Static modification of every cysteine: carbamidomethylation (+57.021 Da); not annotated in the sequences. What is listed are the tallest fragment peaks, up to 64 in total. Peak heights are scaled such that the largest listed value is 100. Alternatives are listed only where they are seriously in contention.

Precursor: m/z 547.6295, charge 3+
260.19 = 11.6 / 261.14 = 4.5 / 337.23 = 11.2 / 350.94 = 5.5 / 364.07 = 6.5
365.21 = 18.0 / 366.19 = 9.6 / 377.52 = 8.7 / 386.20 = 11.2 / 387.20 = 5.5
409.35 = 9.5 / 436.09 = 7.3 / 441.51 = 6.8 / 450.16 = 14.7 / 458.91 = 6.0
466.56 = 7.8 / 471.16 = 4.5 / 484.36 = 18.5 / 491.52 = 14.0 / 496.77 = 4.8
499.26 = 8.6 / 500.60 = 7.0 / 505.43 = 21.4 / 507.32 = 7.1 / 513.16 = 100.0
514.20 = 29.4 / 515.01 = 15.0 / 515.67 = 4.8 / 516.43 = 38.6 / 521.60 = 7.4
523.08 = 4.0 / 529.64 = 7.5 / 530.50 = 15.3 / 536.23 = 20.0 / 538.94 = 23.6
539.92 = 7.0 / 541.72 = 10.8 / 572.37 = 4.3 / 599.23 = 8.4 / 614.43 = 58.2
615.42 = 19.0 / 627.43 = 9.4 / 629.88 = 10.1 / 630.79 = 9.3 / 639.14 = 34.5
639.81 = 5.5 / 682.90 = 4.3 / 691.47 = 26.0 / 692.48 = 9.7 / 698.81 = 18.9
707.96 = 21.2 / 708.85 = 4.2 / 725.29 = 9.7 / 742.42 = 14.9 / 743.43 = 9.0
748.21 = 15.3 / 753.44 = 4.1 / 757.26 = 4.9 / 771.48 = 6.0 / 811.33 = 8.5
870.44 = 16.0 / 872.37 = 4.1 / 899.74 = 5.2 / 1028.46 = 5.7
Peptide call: GAVHPHTAQQPQELK
Confidence in the match: 0.99
Calculated monoisotopic mass: 1639.8431 Da | Backbone bonds with an ion: 6 of 14 | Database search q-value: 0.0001 | Precursor neutral mass: 1639.867 Da | Order not shown by the fragments: G1-H4, P5-H6, T7-A8, P11-E13, L14-K15
Marked peaks:
260.19 = 11.6 y2+ / 261.14 = 4.5 n/a / 337.23 = 11.2 n/a / 350.94 = 5.5 n/a / 364.07 = 6.5 n/a
365.21 = 18.0 b4+ / 366.19 = 9.6 n/a / 377.52 = 8.7 n/a / 386.20 = 11.2 b8++ / 387.20 = 5.5 n/a
409.35 = 9.5 n/a / 436.09 = 7.3 n/a / 441.51 = 6.8 n/a / 450.16 = 14.7 b9++ / 458.91 = 6.0 n/a
466.56 = 7.8 n/a / 471.16 = 4.5 n/a / 484.36 = 18.5 n/a / 491.52 = 14.0 n/a / 496.77 = 4.8 n/a
499.26 = 8.6 n/a / 500.60 = 7.0 n/a / 505.43 = 21.4 n/a / 507.32 = 7.1 n/a / 513.16 = 100.0 n/a
514.20 = 29.4 n/a / 515.01 = 15.0 n/a / 515.67 = 4.8 n/a / 516.43 = 38.6 n/a / 521.60 = 7.4 n/a
523.08 = 4.0 n/a / 529.64 = 7.5 n/a / 530.50 = 15.3 n/a / 536.23 = 20.0 n/a / 538.94 = 23.6 n/a
539.92 = 7.0 n/a / 541.72 = 10.8 parent-H2O+++ / 572.37 = 4.3 n/a / 599.23 = 8.4 b6+ / 614.43 = 58.2 y5+
615.42 = 19.0 y5+ 13C / 627.43 = 9.4 n/a / 629.88 = 10.1 y11-H2O++ / 630.79 = 9.3 n/a / 639.14 = 34.5 y11++
639.81 = 5.5 n/a / 682.90 = 4.3 n/a / 691.47 = 26.0 b13++ / 692.48 = 9.7 n/a / 698.81 = 18.9 n/a
707.96 = 21.2 n/a / 708.85 = 4.2 n/a / 725.29 = 9.7 n/a / 742.42 = 14.9 y6+ / 743.43 = 9.0 y6+ 13C
748.21 = 15.3 n/a / 753.44 = 4.1 b8-H2O+ / 757.26 = 4.9 n/a / 771.48 = 6.0 b8+ / 811.33 = 8.5 n/a
870.44 = 16.0 y7+ / 872.37 = 4.1 n/a / 899.74 = 5.2 n/a / 1028.46 = 5.7 n/a

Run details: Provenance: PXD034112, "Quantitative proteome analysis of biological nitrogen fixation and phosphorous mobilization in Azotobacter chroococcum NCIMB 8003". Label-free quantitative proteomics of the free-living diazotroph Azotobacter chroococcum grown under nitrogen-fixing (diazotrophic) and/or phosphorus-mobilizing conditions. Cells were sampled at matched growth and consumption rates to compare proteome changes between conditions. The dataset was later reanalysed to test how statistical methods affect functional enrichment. Protease used: trypsin. Instrument used: Orbitrap Fusion. Fragmentation used: CID. Expect fragment mass errors of up to 0.5 m/z.